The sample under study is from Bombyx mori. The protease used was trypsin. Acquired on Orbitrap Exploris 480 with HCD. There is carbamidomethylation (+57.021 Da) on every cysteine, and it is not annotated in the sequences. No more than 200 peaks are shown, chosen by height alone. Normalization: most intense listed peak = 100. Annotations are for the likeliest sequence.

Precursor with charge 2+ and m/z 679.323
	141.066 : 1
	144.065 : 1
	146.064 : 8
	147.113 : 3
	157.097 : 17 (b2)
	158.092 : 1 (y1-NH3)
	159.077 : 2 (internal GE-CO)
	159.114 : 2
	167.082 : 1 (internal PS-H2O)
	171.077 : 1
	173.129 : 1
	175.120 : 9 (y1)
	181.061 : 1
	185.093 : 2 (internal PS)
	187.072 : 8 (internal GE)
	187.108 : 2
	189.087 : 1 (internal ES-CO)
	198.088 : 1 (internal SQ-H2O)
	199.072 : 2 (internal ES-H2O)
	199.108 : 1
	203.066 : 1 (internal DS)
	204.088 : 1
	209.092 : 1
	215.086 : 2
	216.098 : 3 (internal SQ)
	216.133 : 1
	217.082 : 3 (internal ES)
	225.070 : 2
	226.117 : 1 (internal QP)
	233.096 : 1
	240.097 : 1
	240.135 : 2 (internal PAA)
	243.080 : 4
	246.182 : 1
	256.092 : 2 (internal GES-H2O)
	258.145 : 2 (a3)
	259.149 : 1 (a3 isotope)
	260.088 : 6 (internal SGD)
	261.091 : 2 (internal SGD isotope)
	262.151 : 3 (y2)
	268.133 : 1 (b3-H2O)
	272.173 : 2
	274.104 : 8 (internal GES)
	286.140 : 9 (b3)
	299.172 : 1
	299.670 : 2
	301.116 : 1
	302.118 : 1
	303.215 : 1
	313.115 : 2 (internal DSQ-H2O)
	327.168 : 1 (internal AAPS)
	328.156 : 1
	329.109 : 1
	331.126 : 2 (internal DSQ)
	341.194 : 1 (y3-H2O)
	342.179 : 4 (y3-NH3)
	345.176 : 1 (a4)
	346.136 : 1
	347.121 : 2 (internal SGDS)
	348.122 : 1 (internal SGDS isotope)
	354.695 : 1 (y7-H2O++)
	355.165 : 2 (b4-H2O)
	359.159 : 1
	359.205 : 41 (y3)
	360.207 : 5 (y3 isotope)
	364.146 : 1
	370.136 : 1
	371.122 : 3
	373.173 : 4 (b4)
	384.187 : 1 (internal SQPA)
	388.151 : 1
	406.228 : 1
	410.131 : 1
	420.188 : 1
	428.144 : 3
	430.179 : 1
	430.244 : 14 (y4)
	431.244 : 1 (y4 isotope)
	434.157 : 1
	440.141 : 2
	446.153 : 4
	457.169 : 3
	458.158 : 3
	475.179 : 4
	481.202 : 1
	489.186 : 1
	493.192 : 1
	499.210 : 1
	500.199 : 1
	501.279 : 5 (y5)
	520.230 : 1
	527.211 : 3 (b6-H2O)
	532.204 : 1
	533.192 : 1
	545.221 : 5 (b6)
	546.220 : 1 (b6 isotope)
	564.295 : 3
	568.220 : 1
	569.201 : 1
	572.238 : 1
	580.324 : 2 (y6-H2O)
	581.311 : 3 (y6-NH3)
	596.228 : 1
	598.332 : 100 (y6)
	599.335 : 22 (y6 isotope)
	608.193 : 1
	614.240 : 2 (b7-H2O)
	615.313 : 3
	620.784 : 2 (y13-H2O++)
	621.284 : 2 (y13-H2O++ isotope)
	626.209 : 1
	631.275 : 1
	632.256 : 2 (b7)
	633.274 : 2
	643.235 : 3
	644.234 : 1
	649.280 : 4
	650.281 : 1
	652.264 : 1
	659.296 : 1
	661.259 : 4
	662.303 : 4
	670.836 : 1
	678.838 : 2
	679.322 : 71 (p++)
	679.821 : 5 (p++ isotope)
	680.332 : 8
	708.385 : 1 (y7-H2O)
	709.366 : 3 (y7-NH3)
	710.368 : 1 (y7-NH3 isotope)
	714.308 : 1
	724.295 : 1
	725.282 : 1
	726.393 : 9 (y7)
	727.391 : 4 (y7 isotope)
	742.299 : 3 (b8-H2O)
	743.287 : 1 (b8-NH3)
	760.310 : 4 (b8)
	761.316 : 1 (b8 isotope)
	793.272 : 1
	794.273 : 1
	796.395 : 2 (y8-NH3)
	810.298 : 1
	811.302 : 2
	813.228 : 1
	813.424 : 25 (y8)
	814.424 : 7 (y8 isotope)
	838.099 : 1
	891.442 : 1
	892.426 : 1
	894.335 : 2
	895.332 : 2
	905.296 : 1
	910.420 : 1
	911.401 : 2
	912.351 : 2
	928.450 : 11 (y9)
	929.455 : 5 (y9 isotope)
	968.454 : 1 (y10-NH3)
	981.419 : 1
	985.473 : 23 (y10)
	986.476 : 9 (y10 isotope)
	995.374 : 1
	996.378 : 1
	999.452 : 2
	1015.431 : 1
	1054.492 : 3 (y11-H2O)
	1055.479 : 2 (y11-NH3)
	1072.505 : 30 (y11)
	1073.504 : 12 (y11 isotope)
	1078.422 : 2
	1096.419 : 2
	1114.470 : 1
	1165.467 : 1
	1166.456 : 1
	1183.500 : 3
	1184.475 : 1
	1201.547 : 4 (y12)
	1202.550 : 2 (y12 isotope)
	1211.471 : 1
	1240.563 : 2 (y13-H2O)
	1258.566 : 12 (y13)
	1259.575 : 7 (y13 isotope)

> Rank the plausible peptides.
VGESGDSQPAAPSR - 0.99

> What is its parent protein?
F-box domain-containing protein (A0A8R2QZH0), residues 611 to 624.

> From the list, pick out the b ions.
b2, b3, b4, b6, b7 and b8.

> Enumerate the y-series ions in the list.
y1, y2, y3, y4, y5, y6, y7, y8, y9, y10, y11, y12 and y13.